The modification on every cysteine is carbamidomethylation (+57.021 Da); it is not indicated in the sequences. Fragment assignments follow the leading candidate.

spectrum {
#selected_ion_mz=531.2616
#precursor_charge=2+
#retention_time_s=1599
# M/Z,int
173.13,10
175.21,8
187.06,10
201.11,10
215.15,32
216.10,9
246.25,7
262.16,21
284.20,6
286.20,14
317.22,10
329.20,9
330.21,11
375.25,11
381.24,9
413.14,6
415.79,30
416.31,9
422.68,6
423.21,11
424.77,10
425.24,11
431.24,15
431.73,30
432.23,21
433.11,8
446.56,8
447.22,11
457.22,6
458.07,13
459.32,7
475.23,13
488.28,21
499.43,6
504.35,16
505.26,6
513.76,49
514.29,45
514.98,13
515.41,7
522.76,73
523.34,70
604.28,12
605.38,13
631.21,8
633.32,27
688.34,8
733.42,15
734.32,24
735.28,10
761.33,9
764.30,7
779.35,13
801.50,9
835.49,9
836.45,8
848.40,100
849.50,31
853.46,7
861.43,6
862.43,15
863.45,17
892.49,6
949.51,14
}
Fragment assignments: y1 +R 175.21; y2 +A 246.25; y3 +A 317.22; y4 +D 432.23; y6 +AT 604.28; y7 +E 733.42; y8 +Q 861.43; y8++ 431.24; b2 +SL 201.11; b3 +Q 329.20; b4 +E 458.07; a2 173.13; y4 13C 433.11
Putative IDs: {"SLQEATDAAR": 0.99}
PTMs: none
Chemical formula: C42H72N14O18
Error: -5.9 ppm
Matched intensity: 14%
Bonds covered: 7 of 9
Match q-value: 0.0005
Protein: Proteasomal ubiquitin receptor ADRM1 (AB1Y20_018243, A0AB34JPD5)
Location: 374-383
Residues the ladder does not order: S1-L2, A5-T6

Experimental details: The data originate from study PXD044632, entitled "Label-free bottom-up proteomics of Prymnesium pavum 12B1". This sample is of Prymnesium parvum origin. Conditions of this sample: strain: 12B1; material: lyophilized cell pellet; extract: tryptic peptides (urea/SDS lysate). For digestion, trypsin was used. Instrument: Orbitrap Fusion; fragmentation: CID. Expect fragment mass errors of up to 0.5 m/z.